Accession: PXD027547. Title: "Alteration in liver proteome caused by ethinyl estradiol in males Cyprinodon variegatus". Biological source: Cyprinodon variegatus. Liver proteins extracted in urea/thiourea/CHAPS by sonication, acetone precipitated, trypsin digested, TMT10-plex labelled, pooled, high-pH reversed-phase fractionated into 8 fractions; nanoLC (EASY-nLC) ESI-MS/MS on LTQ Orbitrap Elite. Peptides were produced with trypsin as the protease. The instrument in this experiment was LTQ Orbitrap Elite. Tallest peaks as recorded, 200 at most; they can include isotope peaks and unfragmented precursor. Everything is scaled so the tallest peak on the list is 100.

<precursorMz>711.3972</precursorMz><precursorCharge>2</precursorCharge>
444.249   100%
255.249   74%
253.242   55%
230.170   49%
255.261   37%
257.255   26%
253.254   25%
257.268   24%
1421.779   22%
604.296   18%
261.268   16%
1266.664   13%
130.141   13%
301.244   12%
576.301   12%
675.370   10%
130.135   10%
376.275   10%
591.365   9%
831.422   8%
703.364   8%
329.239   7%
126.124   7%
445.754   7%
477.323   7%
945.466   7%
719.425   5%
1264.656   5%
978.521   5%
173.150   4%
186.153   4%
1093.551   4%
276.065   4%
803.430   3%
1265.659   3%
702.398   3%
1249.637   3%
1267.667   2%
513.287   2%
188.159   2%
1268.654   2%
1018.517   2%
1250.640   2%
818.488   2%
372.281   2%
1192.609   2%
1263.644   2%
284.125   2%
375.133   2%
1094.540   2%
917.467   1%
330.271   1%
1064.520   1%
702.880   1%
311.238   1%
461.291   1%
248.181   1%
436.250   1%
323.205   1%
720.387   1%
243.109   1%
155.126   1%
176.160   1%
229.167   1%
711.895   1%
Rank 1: [+229.1629]-VDC[+57.0215]VQNTK[+229.1629]
P(correct): 0.99
Monoisotopic mass: 1420.7750 Da
Precursor error: +3.4 ppm
Explained intensity: 34%
Protein match: Thioredoxin domain-containing protein 5 (A0A3Q2FDT6)
Taxon: Cyprinodon variegatus
Neutral mass: 1420.780 Da
Peak annotations: {"126.124": "tag reporter", "130.135": "tag reporter", "130.141": "tag reporter", "230.170": "intact tag", "301.244": "a1", "329.239": "b1", "376.275": "y1", "477.323": "y2", "576.301": "a3", "591.365": "y3", "604.296": "b3", "675.370": "a4", "702.880": "parent-NH3++", "703.364": "b4", "719.425": "y4", "803.430": "a5", "818.488": "y5", "831.422": "b5", "917.467": "a6", "945.466": "b6", "978.521": "y6", "1093.551": "y7", "1421.779": "parent"}